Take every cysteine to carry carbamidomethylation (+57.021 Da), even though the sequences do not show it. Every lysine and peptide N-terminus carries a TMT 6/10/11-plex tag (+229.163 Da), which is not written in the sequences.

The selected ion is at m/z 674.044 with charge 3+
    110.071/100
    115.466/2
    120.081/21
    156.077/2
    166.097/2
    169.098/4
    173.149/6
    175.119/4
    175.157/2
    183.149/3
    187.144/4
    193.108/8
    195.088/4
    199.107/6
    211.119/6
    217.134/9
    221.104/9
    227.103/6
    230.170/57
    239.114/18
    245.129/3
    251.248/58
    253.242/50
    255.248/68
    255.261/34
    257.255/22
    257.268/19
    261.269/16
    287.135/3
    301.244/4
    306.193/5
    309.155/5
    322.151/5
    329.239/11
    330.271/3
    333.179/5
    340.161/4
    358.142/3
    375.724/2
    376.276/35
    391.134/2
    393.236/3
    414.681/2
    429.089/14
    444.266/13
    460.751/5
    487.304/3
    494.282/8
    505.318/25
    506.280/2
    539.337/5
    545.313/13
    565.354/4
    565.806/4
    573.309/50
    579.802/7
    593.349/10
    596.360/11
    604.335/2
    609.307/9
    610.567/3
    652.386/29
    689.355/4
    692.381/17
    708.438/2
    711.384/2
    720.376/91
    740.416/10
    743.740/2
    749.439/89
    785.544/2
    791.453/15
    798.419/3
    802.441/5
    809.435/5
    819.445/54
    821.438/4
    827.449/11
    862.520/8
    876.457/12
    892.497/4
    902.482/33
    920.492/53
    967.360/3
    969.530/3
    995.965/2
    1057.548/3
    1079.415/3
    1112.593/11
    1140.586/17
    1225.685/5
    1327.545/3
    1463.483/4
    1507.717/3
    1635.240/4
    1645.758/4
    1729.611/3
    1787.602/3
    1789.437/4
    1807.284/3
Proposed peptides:
* VDEFVTHTLPFEK (secure, 99%)
Chemical formula: C89[13C]8H148N18[15N]2O26
Calculated monoisotopic mass: 2019.1083 Da
Organism: Cyprinodon variegatus
Order not fixed by the main ion series: none
Fragment ions: 110.071 [Imm-H] | 720.376 [b4] | 749.439 [y4] | 230.170 [tag ion] | 819.445 [b5] | 920.492 [b6] | 573.309 [b3] | 376.276 [y1] | 902.482 [b6-H2O] | 652.386 [y3] | 505.318 [y2] | 120.081 [Imm-F] | 239.114 [TH internal] | 1140.586 [b8-H2O] | 692.381 [a4] | 791.453 [a5] | 545.313 [a3] | 444.266 [b2] | 329.239 [b1] | 221.104 [TH-H2O internal] | 217.134 [PF-CO internal] | 862.520 [y5] | 579.802 [b8²⁺] | 211.119 [TH-CO internal] | 322.151 [THT-H2O internal] | 892.497 [a6] | 301.244 [a1] | 340.161 [THT internal] | 487.304 [y2-H2O] | 245.129 [PF internal] | 1057.548 [b7]

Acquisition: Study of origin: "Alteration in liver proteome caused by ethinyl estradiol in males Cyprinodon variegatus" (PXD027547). Sample source (organism): Cyprinodon variegatus. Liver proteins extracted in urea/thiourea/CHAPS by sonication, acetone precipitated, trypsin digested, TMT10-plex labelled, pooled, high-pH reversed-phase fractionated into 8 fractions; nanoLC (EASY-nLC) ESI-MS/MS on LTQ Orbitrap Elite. Sample details: run type: fraction series; material: liver; sex: male; TMT mix: 5 ethinyl estradiol 100 ng/L pools and 5 solvent control (DMSO) pools; time: 7 days exposure. The peptides result from digestion with trypsin. These spectra were measured on LTQ Orbitrap Elite.